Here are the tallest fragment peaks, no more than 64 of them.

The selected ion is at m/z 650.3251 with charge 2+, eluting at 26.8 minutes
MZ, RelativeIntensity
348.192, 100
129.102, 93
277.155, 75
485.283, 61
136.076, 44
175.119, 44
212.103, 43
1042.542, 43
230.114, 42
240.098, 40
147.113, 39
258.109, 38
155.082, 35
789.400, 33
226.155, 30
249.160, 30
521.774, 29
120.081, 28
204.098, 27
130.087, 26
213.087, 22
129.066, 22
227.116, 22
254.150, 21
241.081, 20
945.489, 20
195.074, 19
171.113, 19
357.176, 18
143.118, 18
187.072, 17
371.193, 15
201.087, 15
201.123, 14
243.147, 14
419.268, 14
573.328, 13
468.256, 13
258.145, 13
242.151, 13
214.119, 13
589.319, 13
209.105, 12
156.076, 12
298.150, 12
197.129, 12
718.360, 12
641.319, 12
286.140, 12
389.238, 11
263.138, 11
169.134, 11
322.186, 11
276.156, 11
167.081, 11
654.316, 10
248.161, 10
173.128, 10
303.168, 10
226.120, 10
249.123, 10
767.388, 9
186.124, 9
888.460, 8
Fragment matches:
147.113	y1
276.156	y2
389.238	y3
589.319	y5
718.360	y6
789.400	y7
888.460	y8
945.489	y9
1042.542	y10
521.774	y10(2+)
258.109	b2
129.102	y1-H2O
130.087	y1-NH3
258.145	y2-H2O
240.098	b2-H2O
241.081	b2-NH3
230.114	a2
641.319	precursor-H2O(2+)
254.150	PGV internal
357.176	GVAE internal
371.193	VAEA internal
Leading candidate: QEPGVAEAELEK
Confidence: 0.99
Mods: none
Calculated monoisotopic mass: 1298.6354 Da
Explained intensity: 37%
Bond coverage: 9 of 11
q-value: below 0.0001
Protein: Bifunctional epoxide hydrolase 2 (Ephx2, P34914)
Residues the ladder does not order: Q1-E2, A8-E9

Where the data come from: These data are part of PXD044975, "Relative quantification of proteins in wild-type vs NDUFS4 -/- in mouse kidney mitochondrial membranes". The sample was sourced from Mus musculus. Experimental condition: material: kidney mitochondrial membranes; genotype: wild type; health: healthy; time: age 4-5 weeks. Proteolysis was carried out with trypsin. MS instrument: Q Exactive HF | fragmentation: HCD.